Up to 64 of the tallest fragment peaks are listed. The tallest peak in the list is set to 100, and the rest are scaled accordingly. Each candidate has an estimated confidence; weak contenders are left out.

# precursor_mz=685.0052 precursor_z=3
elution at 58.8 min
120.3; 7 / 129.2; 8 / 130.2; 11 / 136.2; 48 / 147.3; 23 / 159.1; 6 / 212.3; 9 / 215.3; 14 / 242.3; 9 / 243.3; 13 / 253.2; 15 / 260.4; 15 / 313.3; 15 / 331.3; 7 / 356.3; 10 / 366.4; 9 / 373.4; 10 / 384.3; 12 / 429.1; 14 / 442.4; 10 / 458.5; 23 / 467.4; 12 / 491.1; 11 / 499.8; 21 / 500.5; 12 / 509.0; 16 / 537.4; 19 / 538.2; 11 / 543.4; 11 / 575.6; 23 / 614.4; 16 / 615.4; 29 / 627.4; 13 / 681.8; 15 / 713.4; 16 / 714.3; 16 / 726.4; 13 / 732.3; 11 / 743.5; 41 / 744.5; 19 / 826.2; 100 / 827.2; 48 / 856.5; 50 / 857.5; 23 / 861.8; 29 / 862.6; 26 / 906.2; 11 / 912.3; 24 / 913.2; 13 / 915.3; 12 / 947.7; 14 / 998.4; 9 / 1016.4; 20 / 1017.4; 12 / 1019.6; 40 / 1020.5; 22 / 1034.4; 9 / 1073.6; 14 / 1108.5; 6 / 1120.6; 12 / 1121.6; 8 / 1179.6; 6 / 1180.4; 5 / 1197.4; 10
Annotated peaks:
y1+	147.3
y2+	260.4
y3+	373.4
y5+	615.4
y6+	743.5
y7+	856.5
y7++	429.1
y8+	1019.6
y9+	1120.6
b2+	253.2
b7+	732.3
b9++	467.4
b10+	1034.4
b11+	1197.4
y1-H2O+	129.2
y2-H2O+	242.3
y2-NH3+	243.3
y3-NH3+	356.3
y6-NH3+	726.4
b6-H2O+	627.4
b9-H2O++	458.5
b10-H2O++	509.0
b11-H2O+	1179.6
imm(F)	120.3
imm(Y)	136.2
y6+ isotope	744.5
y8+ isotope	1020.5
y9+ isotope	1121.6
b11-H2O+ isotope	1180.4
Possible identities:
1) DHSASFSNSTYLQNQLLK, 0.99
Modifications: none | Theoretical neutral mass: 2051.9912 Da | Precursor error: +1.2 ppm | Backbone bonds with an ion: 10 of 17 | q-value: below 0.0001 | Taxon: Mus musculus | Observed mass: 2051.994 Da

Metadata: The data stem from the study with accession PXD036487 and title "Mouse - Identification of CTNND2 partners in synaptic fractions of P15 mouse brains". The origin of the sample is Mus musculus. Conditions of this sample: strain: Swiss; material: brain synaptic membrane fraction; time: postnatal day 15. Proteins were cut into peptides with trypsin. Fragmentation by HCD; spectra measured on Orbitrap Fusion. MS2 resolution: low (0.5 m/z tolerance).